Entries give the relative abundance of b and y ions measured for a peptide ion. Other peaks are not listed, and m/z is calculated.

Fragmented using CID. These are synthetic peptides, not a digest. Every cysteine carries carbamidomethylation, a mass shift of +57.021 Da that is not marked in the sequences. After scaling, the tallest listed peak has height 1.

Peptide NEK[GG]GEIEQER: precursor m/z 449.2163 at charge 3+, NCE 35
914.421  0.010 <b_7>
860.411  0.020 <y_7>
785.379  0.140 <b_6>
674.347  0.150 <y_5>
672.295  0.290 <b_5>
616.299  0.640 <y_9^2+>
586.265  0.060 <b_9^2+>
561.263  0.840 <y_4>
551.778  0.730 <y_8^2+>
543.252  0.360 <b_4>
521.744  0.090 <b_8^2+>
486.231  0.220 <b_3>
457.714  0.080 <b_7^2+>
432.220  1.000 <y_3>
430.709  0.800 <y_7^2+>
402.198  0.060 <y_6^2+>
393.193  0.350 <b_6^2+>
337.677  0.470 <y_5^2+>
336.651  0.080 <b_5^2+>
304.162  0.170 <y_2>
281.135  0.170 <y_4^2+>
272.130  0.150 <b_4^2+>
244.093  0.110 <b_2>
243.619  0.090 <b_3^2+>
216.614  0.100 <y_3^2+>
175.119  0.110 <y_1>

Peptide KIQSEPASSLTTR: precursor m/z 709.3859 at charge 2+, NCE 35
1289.670  0.100 <y_12>
1243.653  0.010 <b_12>
1176.585  0.220 <y_11>
1142.605  0.010 <b_11>
1048.527  0.280 <y_10>
1041.557  0.010 <b_10>
961.495  0.220 <y_9>
832.452  1.000 <y_8>
754.409  0.010 <b_7>
735.400  0.030 <y_7>
664.362  0.060 <y_6>
645.338  0.030 <y_12^2+>
588.796  0.020 <y_11^2+>
586.320  0.190 <b_5>
577.330  0.040 <y_5>
490.298  0.020 <y_4>
457.277  0.010 <b_4>
416.730  0.030 <y_8^2+>
377.214  0.020 <y_3>
370.245  0.030 <b_3>
242.186  0.030 <b_2>

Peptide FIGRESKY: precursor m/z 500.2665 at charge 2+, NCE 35
852.457  0.042 <y_7>
818.452  0.375 <b_7>
739.373  1.000 <y_6>
690.357  0.222 <b_6>
682.352  0.014 <y_5>
603.325  0.403 <b_5>
526.251  0.014 <y_4>
474.282  0.083 <b_4>
426.732  0.181 <y_7^2+>
409.730  0.750 <b_7^2+>
397.208  0.236 <y_3>
370.190  0.097 <y_6^2+>
345.682  0.028 <b_6^2+>
318.181  0.014 <b_3>
310.176  0.069 <y_2>
261.160  0.264 <b_2>
182.081  0.194 <y_1>

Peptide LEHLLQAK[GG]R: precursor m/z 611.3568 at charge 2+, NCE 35
1047.595  0.060 <b_8>
979.580  0.050 <y_7>
842.521  0.250 <y_6>
805.457  0.060 <b_7>
734.420  0.100 <b_6>
729.437  0.500 <y_5>
616.353  0.080 <y_4>
606.361  0.030 <b_5>
554.815  0.100 <y_8^2+>
524.301  0.020 <b_8^2+>
493.277  0.200 <b_4>
490.293  1.000 <y_7^2+>
488.294  0.190 <y_3>
417.257  0.070 <y_2>
380.193  0.210 <b_3>
243.134  0.020 <b_2>
175.119  0.010 <y_1>